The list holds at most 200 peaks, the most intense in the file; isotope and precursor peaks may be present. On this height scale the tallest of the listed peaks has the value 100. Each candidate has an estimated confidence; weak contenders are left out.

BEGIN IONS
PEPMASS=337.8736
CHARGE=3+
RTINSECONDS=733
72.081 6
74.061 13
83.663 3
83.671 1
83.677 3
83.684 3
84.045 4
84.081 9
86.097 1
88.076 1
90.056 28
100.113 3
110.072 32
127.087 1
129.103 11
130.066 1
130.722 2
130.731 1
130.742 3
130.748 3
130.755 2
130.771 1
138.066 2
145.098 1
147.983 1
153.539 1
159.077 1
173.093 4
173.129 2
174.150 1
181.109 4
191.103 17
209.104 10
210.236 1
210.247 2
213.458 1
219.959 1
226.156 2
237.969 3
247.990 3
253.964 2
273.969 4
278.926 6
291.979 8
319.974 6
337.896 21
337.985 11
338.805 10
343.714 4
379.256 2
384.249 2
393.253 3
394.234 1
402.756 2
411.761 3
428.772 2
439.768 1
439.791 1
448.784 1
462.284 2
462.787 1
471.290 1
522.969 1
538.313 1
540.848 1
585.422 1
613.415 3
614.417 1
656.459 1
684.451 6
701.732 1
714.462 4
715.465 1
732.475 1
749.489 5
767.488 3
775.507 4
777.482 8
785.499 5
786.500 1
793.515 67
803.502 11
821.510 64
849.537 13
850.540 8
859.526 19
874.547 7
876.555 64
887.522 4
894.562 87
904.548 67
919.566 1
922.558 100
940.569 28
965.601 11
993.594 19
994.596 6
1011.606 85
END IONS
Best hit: HAKRKTVTA
Confidence in the match: 95%
Next best: none in contention
Modified residues: none; Precursor error: +0.5 ppm; Explained intensity: 62%; Backbone bonds with an ion: 4 of 8; Residues the ladder does not order: K3-V7
Peak identities: 922.558 b8, 894.562 a8, 1011.606 prec, 904.548 b8-H2O, 793.515 a7, 821.510 b7, 110.072 Imm-H, 90.056 y1, 191.103 y2, 74.061 Imm-T, 209.104 b2, 84.081 Imm-K-NH3, 874.547 y8, 72.081 Imm-V, 785.499 y7-H2O, 173.093 y2-H2O, 181.109 a2, 393.253 y7-H2O 2+, 428.772 y8-H2O 2+, 786.500 y7-H2O isotope

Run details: The sample derives from Homo sapiens. Frozen tumor tissue homogenized in CHAPS lysis buffer; MHC I complexes immunoprecipitated with W6/32 antibody beads, acid-eluted, peptides desalted on C18 stage tips; label-free nanoLC-MS/MS (C18, positive mode) on Q Exactive HF or Orbitrap Exploris 480. The sample: material: lung tumor tissue; clinical group: non-small cell lung carcinoma; extract: MHC class I immunoprecipitation (W6/32), eluted peptides. Which protease was used? None; the peptides were measured undigested.